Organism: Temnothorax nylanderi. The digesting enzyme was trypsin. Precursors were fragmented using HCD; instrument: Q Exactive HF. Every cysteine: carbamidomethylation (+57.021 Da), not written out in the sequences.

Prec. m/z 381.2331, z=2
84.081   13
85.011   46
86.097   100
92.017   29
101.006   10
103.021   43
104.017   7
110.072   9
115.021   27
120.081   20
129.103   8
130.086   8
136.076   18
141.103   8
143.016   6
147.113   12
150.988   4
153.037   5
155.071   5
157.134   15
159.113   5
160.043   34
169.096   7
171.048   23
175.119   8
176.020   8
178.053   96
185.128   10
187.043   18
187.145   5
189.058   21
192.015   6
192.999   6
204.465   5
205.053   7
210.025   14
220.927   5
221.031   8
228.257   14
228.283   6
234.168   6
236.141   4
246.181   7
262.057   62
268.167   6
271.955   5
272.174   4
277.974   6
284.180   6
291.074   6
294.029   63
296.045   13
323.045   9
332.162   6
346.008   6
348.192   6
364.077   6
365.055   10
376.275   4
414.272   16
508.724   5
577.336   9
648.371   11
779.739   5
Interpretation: IAYPAVK
Posterior probability: 98%
Elemental formula: C37H60N8O9
Precursor mass error: +4.4 ppm
Intensity explained: 25%
Observed mass: 760.452 Da
Assigned peaks: 86.10: imm(L/I); 136.08: imm(Y); 414.27: y4; 157.13: a2; 84.08: imm(K-NH3); 147.11: y1; 648.37: y6; 185.13: b2; 577.34: y5; 130.09: y1-NH3; 129.10: y1-H2O; 246.18: y2; 268.17: int(PAV); 332.16: int(AYP); 348.19: b3